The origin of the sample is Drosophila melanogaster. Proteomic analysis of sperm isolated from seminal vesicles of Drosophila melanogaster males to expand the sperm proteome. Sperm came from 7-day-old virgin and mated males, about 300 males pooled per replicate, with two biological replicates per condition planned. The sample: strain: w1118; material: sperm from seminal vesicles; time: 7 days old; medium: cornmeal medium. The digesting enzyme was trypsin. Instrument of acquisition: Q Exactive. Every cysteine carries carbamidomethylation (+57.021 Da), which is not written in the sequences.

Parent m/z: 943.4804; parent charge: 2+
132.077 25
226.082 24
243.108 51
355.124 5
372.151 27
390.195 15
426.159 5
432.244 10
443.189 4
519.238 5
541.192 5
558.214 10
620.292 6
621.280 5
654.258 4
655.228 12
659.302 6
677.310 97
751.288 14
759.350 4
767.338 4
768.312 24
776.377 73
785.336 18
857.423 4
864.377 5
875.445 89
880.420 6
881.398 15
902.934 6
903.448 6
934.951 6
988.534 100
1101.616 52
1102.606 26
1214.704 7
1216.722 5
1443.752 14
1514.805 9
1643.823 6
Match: NQEADNLIIVVGTENEK
Estimated confidence: 99%
Also possible: n/a
PTMs: none
Calculated monoisotopic mass: 1884.9429 Da
Mass error: +1.8 ppm
Bonds covered: 13 of 16
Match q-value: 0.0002
Protein: Male fertility factor kl5 (kl-5, Q5LJN5)
Position in protein: 3173-3189
Observed mass: 1884.946 Da
Ions assigned: 390.195 [y3]; 519.238 [y4]; 620.292 [y5]; 677.310 [y6]; 776.377 [y7]; 875.445 [y8]; 988.534 [y9]; 1101.616 [y10]; 1214.704 [y11]; 1443.752 [y13]; 1514.805 [y14]; 1643.823 [y15]; 243.108 [b2]; 372.151 [b3]; 443.189 [b4]; 558.214 [b5]; 785.336 [b7]; 659.302 [y6-18]; 759.350 [y7-17]; 857.423 [y8-18]; 226.082 [b2-17]; 355.124 [b3-17]; 426.159 [b4-17]; 541.192 [b5-17]; 654.258 [b6-18]; 655.228 [b6-17]; 767.338 [b7-18]; 768.312 [b7-17]; 880.420 [b8-18]; 881.398 [b8-17]; 934.951 [prec-17^2+]